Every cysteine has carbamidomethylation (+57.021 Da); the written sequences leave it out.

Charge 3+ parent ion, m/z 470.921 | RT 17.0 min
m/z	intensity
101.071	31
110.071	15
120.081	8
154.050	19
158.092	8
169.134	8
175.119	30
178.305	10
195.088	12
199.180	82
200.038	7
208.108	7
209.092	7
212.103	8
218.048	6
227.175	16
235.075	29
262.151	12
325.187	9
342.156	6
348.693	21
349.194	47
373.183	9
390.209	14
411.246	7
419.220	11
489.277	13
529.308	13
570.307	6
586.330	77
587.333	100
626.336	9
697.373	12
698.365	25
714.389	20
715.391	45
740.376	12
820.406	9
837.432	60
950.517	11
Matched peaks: y1 +R = 175.12, y3 +HV = 411.25, y5 +SQ = 626.34, y6 +N = 740.38, y7 +P = 837.43, y7^2 = 419.22, y8 +L = 950.52, b2 +II = 227.18, y1-NH3 = 158.09, y7-NH3 = 820.41, a2 = 199.18, internal LPN = 325.19, imm(Q) = 101.07, imm(H) = 110.07
Interpretation: IISM(ox)LPNSQHVR
Confidence: 0.99
Also possible: none found
Mods: oxidation on M4 | Calculated mass: 1409.7449 Da | Explained intensity: 36% | Source protein: 3-hydroxyisobutyrate dehydrogenase (O3P69_001143, A0AAW0UT38) | Taxon: Scylla paramamosain

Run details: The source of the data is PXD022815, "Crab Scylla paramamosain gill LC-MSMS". The analysed material came from Scylla paramamosain. Proteolytic enzyme: trypsin. Fragment spectra were generated by HCD and measured on Orbitrap Fusion Lumos.